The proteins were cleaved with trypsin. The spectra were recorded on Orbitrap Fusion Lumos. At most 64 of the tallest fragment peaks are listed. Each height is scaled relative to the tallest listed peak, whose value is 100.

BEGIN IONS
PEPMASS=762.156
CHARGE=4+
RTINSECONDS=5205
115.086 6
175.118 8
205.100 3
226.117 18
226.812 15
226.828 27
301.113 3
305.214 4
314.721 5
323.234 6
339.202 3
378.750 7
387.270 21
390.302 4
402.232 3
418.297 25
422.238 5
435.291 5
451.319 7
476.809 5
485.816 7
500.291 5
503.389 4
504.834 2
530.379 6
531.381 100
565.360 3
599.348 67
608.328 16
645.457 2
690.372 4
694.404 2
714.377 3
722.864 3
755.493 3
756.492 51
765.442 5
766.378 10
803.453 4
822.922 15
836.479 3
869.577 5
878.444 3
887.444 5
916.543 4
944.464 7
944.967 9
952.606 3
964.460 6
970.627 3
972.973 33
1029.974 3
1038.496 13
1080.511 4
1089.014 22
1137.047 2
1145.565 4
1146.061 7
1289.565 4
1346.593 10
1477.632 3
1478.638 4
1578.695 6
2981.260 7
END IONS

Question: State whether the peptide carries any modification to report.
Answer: Yes, this peptide has a TMTpro tag on the N-terminus.

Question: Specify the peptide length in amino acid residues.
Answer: 24 residues.

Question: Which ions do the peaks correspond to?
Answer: y1 +R = 175.118; y3 +VI = 387.270; y5 +PD = 599.348; y6 +D = 714.377; y10^2 = 608.328; y12^2 +ND = 722.864; y13^2 +S = 766.378; y14^2 +L = 822.922; y15^2 +E = 887.444; y16^2 +N = 944.464; y17^2 +G = 972.973; y18^2 +M = 1038.496; y19^2 +T = 1089.014; y20^2 +I = 1145.565; b1 +(tmtpro)-L = 418.297; b2 +L = 531.381; b4 +PQ = 756.492; b5 +I = 869.577; b6 +T = 970.627; y15-H2O^2 = 878.444; y17-NH3^2 = 964.460; y18-NH3^2 = 1029.974; y19-NH3^2 = 1080.511; y20-NH3^2 = 1137.047; b6-H2O = 952.606; a1 = 390.302; a2 = 503.389; internal-PQ = 226.117; internal-GNE = 301.113; internal-LPQ = 339.202; tag ion = 305.214; y16^2 13C = 944.967; y20^2 13C = 1146.061

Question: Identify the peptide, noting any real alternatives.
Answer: (tmtpro)-LLPQITMGNELSNDMLTRDPDVIR
Confidence in the match: high, 99%

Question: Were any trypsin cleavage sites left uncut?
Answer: It contains 1, located after R18.

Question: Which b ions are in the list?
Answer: b1, b2, b4, b5 and b6.

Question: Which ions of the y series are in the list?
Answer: y1, y3, y5, y6, y10, y12, y13, y14, y15, y16, y17, y18, y19 and y20.